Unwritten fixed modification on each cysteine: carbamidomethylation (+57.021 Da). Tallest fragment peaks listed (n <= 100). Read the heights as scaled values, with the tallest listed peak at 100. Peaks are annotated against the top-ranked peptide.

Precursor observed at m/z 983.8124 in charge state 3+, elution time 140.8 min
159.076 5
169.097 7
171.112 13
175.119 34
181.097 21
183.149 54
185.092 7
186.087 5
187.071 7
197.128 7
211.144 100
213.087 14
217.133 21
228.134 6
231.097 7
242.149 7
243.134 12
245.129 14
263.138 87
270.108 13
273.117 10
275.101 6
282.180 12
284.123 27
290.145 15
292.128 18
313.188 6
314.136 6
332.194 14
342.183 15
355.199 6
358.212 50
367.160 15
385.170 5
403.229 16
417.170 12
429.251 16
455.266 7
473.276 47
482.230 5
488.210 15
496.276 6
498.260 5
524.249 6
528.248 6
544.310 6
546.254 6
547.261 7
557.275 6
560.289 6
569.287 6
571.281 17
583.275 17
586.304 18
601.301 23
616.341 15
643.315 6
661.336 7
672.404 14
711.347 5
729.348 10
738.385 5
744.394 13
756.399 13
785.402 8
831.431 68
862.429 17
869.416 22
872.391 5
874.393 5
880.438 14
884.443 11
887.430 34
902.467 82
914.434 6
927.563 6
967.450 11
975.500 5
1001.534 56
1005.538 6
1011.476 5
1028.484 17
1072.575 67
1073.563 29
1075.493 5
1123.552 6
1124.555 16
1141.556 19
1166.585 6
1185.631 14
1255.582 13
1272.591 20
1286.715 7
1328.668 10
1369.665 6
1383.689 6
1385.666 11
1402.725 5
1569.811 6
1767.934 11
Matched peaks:
m/z 245.129: y2-18
m/z 263.138: y2
m/z 273.117: internal-SGQ
m/z 282.180: internal-APL
m/z 313.188: internal-QAL
m/z 358.212: y3-18
m/z 417.170: b5
m/z 429.251: internal-APLF
m/z 455.266: y4-18
m/z 473.276: y4
m/z 488.210: b6
m/z 544.310: y5
m/z 583.275: b7-18
m/z 601.301: b7
m/z 711.347: b8-18
m/z 729.348: b8
m/z 914.434: b10
m/z 1028.484: b11
m/z 1123.552: b12-18
m/z 1141.556: b12
m/z 1255.582: b13-17
m/z 1272.591: b13
m/z 1385.666: b14
Peptide: GSSGQALQNANLMLGETETTGLTMAPLFP
Match probability: 90%
Other contenders: n/a
Formula: C126H205N33O44S2
Calculated mass: 2948.4260 Da
Matched intensity: 26%
Backbone bonds with an ion: 12 of 28
Protein match: N-acetyl-gamma-glutamyl-phosphate reductase (argC, Q5LS92)
Position in protein: 314-342
Precursor neutral mass: 2948.415 Da

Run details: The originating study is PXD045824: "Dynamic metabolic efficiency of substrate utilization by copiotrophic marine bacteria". Species in the dataset: Alteromonas macleodii and Ruegeria pomeroyi DSS-3. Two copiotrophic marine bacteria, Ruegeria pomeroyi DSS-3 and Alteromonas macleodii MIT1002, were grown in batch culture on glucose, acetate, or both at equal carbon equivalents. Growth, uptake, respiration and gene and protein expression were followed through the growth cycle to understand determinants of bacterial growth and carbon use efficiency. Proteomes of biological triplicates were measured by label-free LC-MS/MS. Conditions of this sample: strain: DSS-3; material: cells; medium: acetate. Peptides were produced with trypsin as the protease. Tandem mass spectra were obtained on Orbitrap Fusion.